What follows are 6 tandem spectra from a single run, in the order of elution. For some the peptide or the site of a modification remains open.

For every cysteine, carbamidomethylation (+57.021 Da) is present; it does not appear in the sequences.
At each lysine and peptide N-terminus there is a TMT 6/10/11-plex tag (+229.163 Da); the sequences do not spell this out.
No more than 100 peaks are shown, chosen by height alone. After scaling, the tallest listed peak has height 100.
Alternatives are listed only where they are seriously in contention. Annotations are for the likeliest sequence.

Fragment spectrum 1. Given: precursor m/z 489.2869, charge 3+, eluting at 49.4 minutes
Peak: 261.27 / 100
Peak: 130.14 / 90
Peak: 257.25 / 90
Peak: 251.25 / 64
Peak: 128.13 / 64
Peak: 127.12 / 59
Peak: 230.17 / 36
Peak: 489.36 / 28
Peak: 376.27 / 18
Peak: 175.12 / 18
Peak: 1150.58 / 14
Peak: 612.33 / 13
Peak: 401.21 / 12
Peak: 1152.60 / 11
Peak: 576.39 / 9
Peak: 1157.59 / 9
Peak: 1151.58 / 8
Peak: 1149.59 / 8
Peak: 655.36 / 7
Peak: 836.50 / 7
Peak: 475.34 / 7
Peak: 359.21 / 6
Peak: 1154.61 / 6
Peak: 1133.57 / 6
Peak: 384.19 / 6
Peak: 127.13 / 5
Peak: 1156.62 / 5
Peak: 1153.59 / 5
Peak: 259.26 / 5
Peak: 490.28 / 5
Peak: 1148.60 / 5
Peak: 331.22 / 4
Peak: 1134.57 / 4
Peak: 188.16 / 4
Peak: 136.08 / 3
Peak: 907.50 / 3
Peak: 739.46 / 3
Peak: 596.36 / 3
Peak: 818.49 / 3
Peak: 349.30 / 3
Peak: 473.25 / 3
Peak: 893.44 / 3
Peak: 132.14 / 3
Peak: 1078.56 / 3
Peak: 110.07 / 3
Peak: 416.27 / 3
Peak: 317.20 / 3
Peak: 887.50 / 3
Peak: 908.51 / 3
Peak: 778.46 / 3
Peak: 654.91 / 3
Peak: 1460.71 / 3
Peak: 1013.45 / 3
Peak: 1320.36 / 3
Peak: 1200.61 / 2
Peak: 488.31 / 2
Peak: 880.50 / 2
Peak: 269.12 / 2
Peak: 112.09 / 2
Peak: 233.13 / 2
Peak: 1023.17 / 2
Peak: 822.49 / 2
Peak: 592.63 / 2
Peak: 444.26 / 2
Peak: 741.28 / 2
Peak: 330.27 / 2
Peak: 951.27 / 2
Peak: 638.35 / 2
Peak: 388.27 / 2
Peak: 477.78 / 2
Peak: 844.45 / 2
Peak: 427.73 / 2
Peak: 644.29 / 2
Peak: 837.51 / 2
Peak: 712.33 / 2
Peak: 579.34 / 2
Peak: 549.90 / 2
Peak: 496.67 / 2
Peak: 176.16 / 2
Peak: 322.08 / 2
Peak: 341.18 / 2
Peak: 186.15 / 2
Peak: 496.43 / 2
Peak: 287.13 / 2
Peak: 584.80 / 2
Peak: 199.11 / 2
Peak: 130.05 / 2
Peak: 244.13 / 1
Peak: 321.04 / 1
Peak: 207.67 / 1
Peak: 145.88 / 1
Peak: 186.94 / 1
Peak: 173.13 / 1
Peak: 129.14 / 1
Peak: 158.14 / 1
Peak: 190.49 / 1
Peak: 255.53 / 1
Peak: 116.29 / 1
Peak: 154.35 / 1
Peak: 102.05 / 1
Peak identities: y1 at 376.27 | y2 at 475.34 | y3 at 576.39 | y4 at 739.46 | y5 at 836.50 | b1 at 359.21 | y5-H2O at 818.49 | b3-H2O at 612.33 | a1 at 331.22 | imm(E) at 102.05 | imm(R-NH3) at 112.09 | imm(Y) at 136.08 | tag ion at 230.17 | reporter ion at 127.12 | reporter ion at 127.13 | reporter ion at 128.13 | reporter ion at 129.14 | reporter ion at 130.14 | y5 13C at 837.51
First choice: EN(+0.98)RPYTVK
Reliability: 45%
Other contenders: ENRPYTVK as its M+1 isotope (confidence 40%)
A deamidated peptide is hard to tell from a heavier isotope of the unmodified one.

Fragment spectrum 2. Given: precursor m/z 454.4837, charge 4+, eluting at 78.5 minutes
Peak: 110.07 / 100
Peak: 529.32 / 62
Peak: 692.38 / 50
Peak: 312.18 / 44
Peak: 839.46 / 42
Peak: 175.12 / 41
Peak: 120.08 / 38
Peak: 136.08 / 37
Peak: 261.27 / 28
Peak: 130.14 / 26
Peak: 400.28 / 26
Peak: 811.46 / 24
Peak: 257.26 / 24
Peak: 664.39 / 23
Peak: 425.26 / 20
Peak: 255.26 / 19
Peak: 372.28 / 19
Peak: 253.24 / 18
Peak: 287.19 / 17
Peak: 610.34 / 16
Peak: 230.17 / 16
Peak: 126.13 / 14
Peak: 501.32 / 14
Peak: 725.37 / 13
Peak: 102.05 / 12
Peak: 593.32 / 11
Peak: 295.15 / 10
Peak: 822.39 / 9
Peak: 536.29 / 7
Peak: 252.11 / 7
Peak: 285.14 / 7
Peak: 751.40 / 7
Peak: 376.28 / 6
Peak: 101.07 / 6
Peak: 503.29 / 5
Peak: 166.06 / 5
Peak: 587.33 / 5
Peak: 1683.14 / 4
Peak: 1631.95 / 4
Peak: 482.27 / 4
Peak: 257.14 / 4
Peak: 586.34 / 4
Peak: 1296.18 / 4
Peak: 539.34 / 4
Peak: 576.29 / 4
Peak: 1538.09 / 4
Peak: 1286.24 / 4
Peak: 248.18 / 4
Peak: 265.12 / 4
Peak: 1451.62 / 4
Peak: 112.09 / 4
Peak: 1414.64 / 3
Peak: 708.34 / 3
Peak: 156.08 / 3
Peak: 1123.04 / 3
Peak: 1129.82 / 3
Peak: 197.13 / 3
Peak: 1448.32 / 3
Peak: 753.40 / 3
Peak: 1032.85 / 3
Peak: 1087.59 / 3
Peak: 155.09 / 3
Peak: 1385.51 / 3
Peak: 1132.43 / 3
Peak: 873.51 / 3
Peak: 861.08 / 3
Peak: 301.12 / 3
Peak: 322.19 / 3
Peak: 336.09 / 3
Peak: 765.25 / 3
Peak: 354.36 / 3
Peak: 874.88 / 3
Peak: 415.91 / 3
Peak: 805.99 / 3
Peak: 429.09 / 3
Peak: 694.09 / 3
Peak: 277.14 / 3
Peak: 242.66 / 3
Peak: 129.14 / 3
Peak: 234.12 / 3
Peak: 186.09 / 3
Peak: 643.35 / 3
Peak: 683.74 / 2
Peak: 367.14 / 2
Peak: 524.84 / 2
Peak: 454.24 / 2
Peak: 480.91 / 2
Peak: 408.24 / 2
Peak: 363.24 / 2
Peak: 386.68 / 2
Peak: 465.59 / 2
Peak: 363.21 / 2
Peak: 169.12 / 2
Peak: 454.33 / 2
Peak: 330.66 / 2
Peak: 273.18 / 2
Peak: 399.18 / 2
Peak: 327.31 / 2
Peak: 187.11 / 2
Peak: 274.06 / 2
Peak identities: y1 at 175.12 | y2 at 312.18 | y3 at 425.26 | y5 at 610.34 | y6 at 725.37 | b1 at 287.19 | b2 at 400.28 | b3 at 529.32 | b4 at 692.38 | b5 at 839.46 | y2-NH3 at 295.15 | y3-NH3 at 408.24 | y4-NH3 at 536.29 | y5-NH3 at 593.32 | y7-NH3 at 822.39 | a2 at 372.28 | a3 at 501.32 | a4 at 664.39 | a5 at 811.46 | internal GQ at 186.09 | internal HN at 252.11 | internal FH-CO at 257.14 | internal FH at 285.14 | internal N(+0.98)GQ at 301.12 | internal HNN(+0.98) at 367.14 | internal FHN at 399.18 | imm(Q) at 101.07 | imm(E) at 102.05 | imm(H) at 110.07 | imm(R-NH3) at 112.09 | imm(F) at 120.08 | imm(Y) at 136.08 | tag ion at 230.17 | reporter ion at 126.13 | reporter ion at 129.14 | reporter ion at 130.14
First choice: GLEYFHNN(+0.98)GQIHR
Reliability: 90%
Other contenders: -

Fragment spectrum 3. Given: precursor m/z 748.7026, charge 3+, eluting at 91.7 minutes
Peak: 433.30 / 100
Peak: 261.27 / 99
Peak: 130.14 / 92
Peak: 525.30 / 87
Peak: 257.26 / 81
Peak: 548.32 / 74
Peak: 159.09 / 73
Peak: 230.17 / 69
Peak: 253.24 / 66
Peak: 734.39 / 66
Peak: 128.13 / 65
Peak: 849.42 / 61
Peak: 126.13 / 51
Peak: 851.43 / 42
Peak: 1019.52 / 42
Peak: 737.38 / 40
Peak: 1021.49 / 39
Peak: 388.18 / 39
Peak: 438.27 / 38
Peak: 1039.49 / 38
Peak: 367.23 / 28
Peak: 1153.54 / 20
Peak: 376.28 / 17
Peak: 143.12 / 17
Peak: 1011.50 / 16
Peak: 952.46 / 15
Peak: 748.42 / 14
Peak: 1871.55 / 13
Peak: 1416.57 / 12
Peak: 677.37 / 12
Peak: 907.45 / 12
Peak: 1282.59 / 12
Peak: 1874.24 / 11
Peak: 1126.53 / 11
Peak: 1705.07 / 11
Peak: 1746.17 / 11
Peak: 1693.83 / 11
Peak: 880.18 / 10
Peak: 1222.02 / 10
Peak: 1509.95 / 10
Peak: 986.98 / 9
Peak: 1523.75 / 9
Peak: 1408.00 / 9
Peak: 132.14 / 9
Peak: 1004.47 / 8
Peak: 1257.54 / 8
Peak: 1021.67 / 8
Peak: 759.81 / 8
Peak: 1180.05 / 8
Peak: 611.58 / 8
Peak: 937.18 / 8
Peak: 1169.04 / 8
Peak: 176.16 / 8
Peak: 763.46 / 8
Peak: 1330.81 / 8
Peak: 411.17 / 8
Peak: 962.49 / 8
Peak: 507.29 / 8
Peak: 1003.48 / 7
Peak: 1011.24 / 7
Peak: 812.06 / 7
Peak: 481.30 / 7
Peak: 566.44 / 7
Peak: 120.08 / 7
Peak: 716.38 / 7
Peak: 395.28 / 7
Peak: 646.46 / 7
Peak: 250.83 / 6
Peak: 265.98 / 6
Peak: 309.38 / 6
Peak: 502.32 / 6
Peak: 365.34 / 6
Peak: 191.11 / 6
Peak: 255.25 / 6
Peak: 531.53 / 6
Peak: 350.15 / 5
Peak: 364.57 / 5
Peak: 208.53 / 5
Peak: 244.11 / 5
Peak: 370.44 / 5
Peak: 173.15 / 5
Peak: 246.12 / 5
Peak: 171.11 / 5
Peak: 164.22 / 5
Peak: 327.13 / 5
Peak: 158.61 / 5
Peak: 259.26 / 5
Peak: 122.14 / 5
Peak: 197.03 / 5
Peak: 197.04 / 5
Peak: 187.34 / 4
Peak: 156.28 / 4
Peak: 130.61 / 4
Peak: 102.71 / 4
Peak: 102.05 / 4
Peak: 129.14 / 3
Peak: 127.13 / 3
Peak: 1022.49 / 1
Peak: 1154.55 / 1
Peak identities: y1 at 376.28 | y2 at 433.30 | y3 at 548.32 | y4 at 677.37 | y5 at 734.39 | y6 at 849.42 | y7 at 962.49 | y8 at 1019.52 | b1 at 367.23 | b2 at 438.27 | b3 at 525.30 | b5 at 737.38 | b6 at 851.43 | b7 at 952.46 | b8 at 1039.49 | b10 at 1282.59 | y5-H2O at 716.38 | b3-H2O at 507.29 | b8-H2O at 1021.49 | a8 at 1011.50 | internal GI-CO at 143.12 | internal GI at 171.11 | internal WG at 244.11 | internal PDN at 327.13 | imm(E) at 102.05 | imm(W) at 159.09 | tag ion at 230.17 | reporter ion at 126.13 | reporter ion at 127.13 | reporter ion at 128.13 | reporter ion at 129.14 | reporter ion at 130.14 | b8-H2O 13C at 1022.49
First choice: HASPDNTSWGIDGEN(+0.98)GK
Reliability: 99%
Other contenders: -

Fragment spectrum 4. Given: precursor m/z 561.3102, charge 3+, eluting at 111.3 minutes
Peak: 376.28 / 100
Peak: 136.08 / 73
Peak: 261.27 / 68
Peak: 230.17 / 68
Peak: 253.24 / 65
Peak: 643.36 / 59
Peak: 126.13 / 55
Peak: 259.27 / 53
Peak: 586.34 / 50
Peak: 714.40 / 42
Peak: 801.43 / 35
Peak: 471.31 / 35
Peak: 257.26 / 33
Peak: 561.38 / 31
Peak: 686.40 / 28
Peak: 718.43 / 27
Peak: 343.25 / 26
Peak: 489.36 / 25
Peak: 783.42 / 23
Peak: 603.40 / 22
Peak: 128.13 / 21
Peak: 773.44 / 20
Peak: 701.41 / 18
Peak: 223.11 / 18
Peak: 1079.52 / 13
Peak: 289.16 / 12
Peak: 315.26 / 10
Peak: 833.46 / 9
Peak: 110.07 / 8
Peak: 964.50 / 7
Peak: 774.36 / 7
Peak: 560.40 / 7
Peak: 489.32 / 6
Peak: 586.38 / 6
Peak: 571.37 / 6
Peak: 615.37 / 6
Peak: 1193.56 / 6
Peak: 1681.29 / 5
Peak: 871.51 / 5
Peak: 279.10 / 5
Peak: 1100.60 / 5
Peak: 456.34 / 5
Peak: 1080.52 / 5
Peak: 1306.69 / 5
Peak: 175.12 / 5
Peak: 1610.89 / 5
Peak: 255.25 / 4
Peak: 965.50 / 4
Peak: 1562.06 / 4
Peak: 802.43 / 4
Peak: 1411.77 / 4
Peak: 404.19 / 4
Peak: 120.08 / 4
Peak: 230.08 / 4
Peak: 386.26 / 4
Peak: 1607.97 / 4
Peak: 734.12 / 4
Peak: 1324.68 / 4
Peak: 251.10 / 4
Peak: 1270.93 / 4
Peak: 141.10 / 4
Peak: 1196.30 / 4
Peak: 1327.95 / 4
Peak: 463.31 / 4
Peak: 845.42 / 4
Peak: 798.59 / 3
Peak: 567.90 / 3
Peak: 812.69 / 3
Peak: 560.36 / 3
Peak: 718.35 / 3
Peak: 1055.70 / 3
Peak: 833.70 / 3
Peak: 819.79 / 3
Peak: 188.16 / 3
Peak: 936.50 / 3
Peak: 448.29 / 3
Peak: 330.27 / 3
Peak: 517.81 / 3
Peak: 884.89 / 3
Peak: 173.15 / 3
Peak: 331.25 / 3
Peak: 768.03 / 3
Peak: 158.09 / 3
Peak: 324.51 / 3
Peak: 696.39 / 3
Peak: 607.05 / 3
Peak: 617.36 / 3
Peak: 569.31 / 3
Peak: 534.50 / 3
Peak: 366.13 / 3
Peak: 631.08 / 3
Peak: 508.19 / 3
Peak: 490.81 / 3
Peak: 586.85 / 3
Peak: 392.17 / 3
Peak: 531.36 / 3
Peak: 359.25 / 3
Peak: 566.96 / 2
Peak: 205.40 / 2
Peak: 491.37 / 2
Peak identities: y1 at 376.28 | y2 at 489.36 | y3 at 603.40 | y4 at 718.43 | b1 at 343.25 | b2 at 471.31 | b3 at 586.34 | b4 at 643.36 | b5 at 714.40 | b6 at 801.43 | b7 at 964.50 | b8 at 1079.52 | b9 at 1193.56 | y1-NH3 at 359.25 | y3-NH3 at 586.38 | y4-NH3 at 701.41 | b3-NH3 at 569.31 | b5-H2O at 696.39 | b6-H2O at 783.42 | a1 at 315.26 | a4 at 615.37 | a5 at 686.40 | a6 at 773.44 | a7 at 936.50 | internal SY-CO at 223.11 | internal DN at 230.08 | internal SY at 251.10 | internal YD at 279.10 | internal SYD at 366.13 | imm(Y) at 136.08 | tag ion at 230.17 | reporter ion at 126.13 | reporter ion at 128.13 | b6 13C at 802.43 | b7 13C at 965.50
First choice: LQN(+0.98)GASYDNIK
Reliability: 99%
Other contenders: -

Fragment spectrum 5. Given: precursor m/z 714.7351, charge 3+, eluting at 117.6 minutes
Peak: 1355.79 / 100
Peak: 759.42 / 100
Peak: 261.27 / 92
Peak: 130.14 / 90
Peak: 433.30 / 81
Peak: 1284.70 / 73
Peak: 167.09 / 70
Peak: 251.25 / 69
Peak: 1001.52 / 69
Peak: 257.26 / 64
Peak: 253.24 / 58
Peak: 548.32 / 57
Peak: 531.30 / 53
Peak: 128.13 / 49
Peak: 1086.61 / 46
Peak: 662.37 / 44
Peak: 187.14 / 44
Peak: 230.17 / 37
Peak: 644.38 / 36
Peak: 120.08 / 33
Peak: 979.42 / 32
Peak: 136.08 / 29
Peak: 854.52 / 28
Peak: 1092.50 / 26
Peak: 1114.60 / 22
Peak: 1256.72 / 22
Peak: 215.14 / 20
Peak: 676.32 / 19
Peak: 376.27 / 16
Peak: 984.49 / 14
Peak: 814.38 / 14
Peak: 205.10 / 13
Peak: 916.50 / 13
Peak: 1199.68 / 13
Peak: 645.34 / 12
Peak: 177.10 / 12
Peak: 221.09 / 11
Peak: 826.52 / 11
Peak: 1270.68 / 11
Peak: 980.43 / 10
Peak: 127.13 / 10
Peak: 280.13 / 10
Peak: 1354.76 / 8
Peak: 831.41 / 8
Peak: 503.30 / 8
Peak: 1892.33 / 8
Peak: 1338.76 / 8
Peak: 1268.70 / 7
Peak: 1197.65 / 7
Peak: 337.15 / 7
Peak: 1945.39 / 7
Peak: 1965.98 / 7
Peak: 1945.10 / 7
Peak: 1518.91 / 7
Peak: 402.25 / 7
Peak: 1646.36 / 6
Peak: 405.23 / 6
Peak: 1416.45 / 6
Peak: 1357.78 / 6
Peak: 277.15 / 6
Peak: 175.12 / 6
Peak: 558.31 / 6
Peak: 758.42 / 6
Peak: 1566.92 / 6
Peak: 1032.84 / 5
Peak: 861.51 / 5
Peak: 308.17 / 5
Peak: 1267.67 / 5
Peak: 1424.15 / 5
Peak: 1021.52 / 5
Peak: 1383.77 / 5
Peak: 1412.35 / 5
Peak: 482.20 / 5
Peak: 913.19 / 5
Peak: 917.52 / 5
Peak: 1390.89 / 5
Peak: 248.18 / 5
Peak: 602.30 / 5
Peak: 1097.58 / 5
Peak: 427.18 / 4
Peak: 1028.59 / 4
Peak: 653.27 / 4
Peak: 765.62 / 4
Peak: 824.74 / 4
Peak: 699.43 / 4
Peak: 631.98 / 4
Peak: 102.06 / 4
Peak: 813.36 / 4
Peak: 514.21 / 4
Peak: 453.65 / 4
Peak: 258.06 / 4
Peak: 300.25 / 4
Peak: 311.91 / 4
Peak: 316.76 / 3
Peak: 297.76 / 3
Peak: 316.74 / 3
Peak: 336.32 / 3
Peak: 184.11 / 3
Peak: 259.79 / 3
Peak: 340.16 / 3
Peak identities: y1 at 376.27 | y2 at 433.30 | y3 at 548.32 | y4 at 662.37 | y5 at 759.42 | y8 at 1028.59 | b6 at 831.41 | b8 at 1001.52 | b9 at 1114.60 | b11 at 1284.70 | b12 at 1383.77 | y3-NH3 at 531.30 | y4-NH3 at 645.34 | b6-NH3 at 814.38 | b8-NH3 at 984.49 | b9-NH3 at 1097.58 | b11-NH3 at 1267.67 | a9 at 1086.61 | a11 at 1256.72 | a12 at 1355.79 | imm(E) at 102.06 | tag ion at 230.17 | reporter ion at 127.13 | reporter ion at 128.13 | reporter ion at 130.14
First choice: SRDEGGIGILGVPNN(+0.98)GK
Reliability: 99%
Other contenders: -

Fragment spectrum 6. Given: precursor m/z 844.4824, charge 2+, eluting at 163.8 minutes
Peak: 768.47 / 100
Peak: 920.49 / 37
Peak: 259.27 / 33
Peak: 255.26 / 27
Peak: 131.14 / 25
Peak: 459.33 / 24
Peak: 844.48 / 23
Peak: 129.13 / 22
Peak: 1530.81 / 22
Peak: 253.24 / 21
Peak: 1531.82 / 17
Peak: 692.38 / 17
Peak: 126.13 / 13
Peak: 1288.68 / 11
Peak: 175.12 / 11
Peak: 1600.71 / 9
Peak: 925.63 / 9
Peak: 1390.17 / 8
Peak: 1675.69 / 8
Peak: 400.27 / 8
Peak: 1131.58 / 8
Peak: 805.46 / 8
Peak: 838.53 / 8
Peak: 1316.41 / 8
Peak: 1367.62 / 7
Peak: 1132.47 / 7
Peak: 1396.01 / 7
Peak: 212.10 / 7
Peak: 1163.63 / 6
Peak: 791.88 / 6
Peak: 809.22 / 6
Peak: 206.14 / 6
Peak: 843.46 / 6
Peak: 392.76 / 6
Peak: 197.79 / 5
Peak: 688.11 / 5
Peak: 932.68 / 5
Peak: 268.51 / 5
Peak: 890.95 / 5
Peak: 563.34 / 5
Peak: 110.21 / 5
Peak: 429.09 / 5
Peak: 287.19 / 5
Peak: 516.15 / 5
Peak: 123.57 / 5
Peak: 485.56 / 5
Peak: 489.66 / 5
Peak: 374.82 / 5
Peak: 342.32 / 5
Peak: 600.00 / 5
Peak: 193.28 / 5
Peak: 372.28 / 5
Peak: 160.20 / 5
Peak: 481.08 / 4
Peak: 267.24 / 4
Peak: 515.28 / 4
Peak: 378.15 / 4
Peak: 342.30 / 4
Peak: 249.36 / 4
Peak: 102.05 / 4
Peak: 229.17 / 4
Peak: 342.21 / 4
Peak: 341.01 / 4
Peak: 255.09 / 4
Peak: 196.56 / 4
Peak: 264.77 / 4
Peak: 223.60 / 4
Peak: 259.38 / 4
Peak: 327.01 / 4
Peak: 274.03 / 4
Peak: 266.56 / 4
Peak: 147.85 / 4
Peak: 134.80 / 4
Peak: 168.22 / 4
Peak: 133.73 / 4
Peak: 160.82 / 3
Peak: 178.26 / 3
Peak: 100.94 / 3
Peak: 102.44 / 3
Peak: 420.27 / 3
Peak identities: -
First choice: no reliable match

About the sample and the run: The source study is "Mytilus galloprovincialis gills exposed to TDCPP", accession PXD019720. Taxonomy: Mytilus galloprovincialis. Sample details: run type: fraction series; material: gills; mixed conditions: control, solvent control (acetone) and TDCPP 10 µg/L at 7 and 28 days; extract: high pH reversed-phase peptide fraction; fraction: fraction 4. Digestion enzyme: trypsin. Instrument for these spectra: LTQ Orbitrap Elite.